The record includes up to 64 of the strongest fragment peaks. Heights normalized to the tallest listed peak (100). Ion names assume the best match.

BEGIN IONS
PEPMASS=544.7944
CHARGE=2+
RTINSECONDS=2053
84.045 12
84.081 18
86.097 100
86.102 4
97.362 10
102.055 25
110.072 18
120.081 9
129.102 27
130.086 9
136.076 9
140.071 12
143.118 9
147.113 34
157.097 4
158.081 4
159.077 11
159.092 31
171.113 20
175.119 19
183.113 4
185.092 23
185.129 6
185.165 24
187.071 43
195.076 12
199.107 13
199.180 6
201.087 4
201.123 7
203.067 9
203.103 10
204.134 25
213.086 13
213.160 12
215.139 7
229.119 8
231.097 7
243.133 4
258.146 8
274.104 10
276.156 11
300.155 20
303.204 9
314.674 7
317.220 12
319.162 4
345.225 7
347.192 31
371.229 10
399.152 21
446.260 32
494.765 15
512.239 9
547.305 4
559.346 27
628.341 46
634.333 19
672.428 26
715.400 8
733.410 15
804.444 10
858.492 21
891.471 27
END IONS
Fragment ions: 147.113 (y1 +K) | 276.156 (y2 +E) | 347.192 (y3 +A) | 446.260 (y4 +V) | 559.346 (y5 +L) | 672.428 (y6 +L) | 858.492 (y8 +GE) | 231.097 (b2 +ET) | 129.102 (y1-H2O) | 130.086 (y1-NH3) | 258.146 (y2-H2O) | 213.086 (b2-H2O) | 399.152 (b4-H2O) | 512.239 (b5-H2O) | 102.055 (a1) | 203.103 (a2) | 300.155 (internal GEL) | 84.045 (immonium E-H2O) | 84.081 (immonium K-NH3) | 86.097 (immonium L/I)
Leading candidate: ETGELLVAEK (secure, 99%)
Modified residues: none
Formula: C47H81N11O18
Mass error: -1.7 ppm
Intensity explained: 45%
Bonds covered: 7 of 9
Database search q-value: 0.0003
Protein: Putative dehydrogenase XoxF (xoxF, P29968)
Protein's organism: Paracoccus denitrificans
Order not shown by the fragments: E1-T2, G3-E4

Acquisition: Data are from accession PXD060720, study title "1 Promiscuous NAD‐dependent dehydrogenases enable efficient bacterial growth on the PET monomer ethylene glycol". The sample was prepared from Paracoccus denitrificans SD1. Sample details: material: cells. Proteins were subjected to digestion with trypsin. Instrument used: Orbitrap Exploris 480. Fragmentation used: HCD.